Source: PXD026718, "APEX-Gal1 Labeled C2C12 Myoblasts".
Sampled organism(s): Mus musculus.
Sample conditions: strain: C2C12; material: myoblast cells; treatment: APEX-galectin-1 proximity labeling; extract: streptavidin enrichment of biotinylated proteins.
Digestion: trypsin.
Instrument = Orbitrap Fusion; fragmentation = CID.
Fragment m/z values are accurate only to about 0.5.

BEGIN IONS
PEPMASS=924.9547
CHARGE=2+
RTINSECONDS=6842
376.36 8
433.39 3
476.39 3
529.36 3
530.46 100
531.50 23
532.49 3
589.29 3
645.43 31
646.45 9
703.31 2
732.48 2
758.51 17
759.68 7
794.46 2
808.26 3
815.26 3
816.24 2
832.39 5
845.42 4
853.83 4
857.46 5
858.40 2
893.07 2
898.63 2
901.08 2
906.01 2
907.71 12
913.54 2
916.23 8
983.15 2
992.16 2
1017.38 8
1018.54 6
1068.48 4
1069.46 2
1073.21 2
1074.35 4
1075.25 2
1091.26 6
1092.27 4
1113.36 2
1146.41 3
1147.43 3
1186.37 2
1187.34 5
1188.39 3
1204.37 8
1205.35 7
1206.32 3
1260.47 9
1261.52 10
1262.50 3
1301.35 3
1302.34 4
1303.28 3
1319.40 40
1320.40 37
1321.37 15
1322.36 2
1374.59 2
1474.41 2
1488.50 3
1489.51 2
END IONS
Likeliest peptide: TC(+57.02)VDINEC(+57.02)VLDPGK(+229.16)
Match probability: 99%
Modifications: carbamidomethylation on C2, carbamidomethylation on C8 and a TMT 6/10/11-plex tag on K14 | Formula: C74[13C]4H130N19[15N]O27S2 | Monoisotopic mass: 1847.8960 Da | Precursor error: -0.6 ppm | Cleavages seen: 10 of 13 | Species: Mus musculus | Precursor neutral mass: 1847.895 Da
Peak labels:
530.46: y(3)
1319.40: b(11)
1320.40: b(11) 13C
645.43: y(4)
531.50: y(3) 13C
758.51: y(5)
646.45: y(4) 13C
1260.47: y(9)
376.36: y(1)
1204.37: b(10)
1017.38: y(7)
759.68: y(5) 13C
1205.35: b(10) 13C
1018.54: y(7) 13C
1091.26: b(9)
1187.34: b(10)-NH3
832.39: b(7)
857.46: y(6)
1302.34: b(11)-NH3
1092.27: b(9) 13C
1074.35: b(9)-NH3
1303.28: b(11)-NH3 13C
815.26: b(7)-NH3
1188.39: b(10)-NH3 13C
1146.41: y(8)
589.29: b(5)
433.39: y(2)
1301.35: b(11)-H2O
703.31: b(6)
794.46: y(12)^2+
858.40: y(6) 13C
816.24: b(7)-NH3 13C
1075.25: b(9)-NH3 13C